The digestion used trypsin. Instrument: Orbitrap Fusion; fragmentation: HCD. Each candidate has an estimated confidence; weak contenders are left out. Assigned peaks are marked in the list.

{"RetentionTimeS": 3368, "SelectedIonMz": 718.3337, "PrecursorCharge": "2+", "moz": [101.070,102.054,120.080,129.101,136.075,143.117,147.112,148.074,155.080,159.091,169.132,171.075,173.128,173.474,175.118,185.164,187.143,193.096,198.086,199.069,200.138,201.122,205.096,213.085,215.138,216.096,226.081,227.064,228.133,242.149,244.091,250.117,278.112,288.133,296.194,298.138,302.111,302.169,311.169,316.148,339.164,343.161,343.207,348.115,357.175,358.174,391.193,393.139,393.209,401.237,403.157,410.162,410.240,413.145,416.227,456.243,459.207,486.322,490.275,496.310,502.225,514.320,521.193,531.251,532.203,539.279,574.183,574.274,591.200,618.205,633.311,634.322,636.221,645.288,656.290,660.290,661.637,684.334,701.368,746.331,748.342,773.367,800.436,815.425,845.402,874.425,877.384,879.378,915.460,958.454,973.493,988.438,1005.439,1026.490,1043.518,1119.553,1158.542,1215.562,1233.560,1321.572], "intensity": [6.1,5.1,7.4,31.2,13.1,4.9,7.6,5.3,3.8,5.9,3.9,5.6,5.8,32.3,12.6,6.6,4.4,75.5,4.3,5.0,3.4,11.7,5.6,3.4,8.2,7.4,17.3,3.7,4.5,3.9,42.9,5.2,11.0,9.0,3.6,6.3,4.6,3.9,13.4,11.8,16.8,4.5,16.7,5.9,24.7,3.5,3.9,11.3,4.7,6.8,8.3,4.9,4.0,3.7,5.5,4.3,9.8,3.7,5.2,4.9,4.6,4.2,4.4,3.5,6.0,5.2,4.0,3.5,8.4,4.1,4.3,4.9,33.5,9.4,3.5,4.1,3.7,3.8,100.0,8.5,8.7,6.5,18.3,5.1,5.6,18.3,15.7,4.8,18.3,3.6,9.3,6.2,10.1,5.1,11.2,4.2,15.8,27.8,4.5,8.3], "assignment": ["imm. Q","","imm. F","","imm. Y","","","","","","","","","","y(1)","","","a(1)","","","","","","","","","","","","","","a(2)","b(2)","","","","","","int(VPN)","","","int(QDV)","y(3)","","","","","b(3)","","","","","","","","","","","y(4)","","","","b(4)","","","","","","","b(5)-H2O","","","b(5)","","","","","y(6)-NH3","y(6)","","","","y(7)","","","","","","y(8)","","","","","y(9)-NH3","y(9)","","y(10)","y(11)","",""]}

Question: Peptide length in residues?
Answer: It has 12 residues.

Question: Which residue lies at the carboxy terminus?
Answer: Arginine (R)

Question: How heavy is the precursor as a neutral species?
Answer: 1434.653 Da, from (m/z − 1.00728) × 2.

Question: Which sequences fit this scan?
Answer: [+57.0215]-YGDQDVPNFPAR (confidence 85%); none of these (confidence 15%)

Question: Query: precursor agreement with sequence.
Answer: m/z calculated: 718.3337. Resulting error: 0.0 ppm.